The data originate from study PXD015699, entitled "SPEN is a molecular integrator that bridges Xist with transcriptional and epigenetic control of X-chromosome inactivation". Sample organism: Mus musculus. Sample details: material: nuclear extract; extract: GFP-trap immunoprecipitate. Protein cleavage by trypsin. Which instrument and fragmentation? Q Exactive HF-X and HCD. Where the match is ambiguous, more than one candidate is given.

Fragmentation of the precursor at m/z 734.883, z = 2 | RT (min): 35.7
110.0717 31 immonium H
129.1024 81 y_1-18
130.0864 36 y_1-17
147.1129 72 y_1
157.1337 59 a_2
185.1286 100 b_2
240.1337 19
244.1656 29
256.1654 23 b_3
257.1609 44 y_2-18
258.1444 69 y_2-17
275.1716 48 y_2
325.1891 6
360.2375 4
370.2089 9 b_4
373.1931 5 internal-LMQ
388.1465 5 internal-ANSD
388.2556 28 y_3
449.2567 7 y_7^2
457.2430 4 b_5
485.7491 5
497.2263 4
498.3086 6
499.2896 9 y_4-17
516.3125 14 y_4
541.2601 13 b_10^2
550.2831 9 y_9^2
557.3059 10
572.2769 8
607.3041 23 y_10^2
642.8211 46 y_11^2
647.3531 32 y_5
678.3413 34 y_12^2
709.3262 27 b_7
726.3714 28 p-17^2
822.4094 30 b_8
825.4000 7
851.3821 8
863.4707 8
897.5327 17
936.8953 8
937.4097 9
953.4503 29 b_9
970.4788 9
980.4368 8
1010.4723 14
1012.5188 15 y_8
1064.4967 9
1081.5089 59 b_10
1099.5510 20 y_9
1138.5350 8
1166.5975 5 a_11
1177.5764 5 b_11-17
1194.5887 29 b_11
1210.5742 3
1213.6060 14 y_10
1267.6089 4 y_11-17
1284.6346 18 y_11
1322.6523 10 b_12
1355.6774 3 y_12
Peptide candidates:
#1 LAANSDHLMQIQK [99%]
Modifications: none; Chemical formula: C62H105N19O20S; Calculated monoisotopic mass: 1467.7504 Da; Share of listed intensity explained: 85%; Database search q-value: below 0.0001; Protein's organism: Mus musculus; Measured neutral mass: 1467.751 Da